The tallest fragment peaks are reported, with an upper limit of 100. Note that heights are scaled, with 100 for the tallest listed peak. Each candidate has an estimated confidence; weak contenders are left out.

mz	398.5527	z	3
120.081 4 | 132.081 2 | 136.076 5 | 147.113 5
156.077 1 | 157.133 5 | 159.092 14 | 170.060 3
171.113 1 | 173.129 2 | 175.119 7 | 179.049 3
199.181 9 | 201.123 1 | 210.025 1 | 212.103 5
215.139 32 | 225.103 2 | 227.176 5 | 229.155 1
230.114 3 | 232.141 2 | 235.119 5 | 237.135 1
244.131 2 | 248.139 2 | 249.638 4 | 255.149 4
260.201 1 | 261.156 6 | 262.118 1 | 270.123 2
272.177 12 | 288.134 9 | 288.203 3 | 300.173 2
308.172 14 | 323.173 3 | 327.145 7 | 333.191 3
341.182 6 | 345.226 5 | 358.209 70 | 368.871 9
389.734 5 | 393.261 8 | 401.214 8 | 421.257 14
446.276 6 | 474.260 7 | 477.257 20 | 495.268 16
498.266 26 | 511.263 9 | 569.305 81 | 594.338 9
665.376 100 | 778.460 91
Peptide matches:
1. AGTWLAVHPNK [99%]
Elemental formula: C55H84N16O14
Calculated mass: 1192.6353 Da
Precursor error: +0.8 ppm
Intensity explained: 63%
Cleavages seen: 8 of 10
Protein match: Sushi domain-containing protein 2 (SUSD2, Q9UGT4)
Location: 141-151
Species: Homo sapiens
Measured neutral mass: 1192.636 Da
Peak identities: y6 (665.38), y7 (778.46), y3 (358.21), y4-H2O (477.26), y4 (495.27), internal LAVH (421.26), internal AVH (308.17), imm W (159.09), internal WL-CO (272.18), internal TW (288.13), y5 (594.34), b5-H2O (511.26), y8-NH3++ (474.26), y2 (261.16), y3-NH3 (341.18), y7++ (389.73), internal HP (235.12), b3-H2O (212.10), y1 (147.11), y6++ (333.19), b3 (230.11), internal TW-H2O (270.12), internal WL (300.17), y4++ (248.14), y2-NH3 (244.13), internal VH (237.14), internal AV (171.11)

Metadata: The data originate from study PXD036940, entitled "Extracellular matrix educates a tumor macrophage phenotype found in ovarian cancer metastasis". The specimen is from Homo sapiens. Decellularized tissue sections; ECM enriched, solubilized in 8 M urea, reduced, alkylated, Lys-C and trypsin digested; label-free nanoUPLC-MS/MS (Orbitrap), Mascot search. Experimental condition: clinical group: ovarian cancer metastasis; extract: ECM enrichment, urea solubilization, trypsin digest. Proteins were cut into peptides with trypsin. Measured on Q Exactive.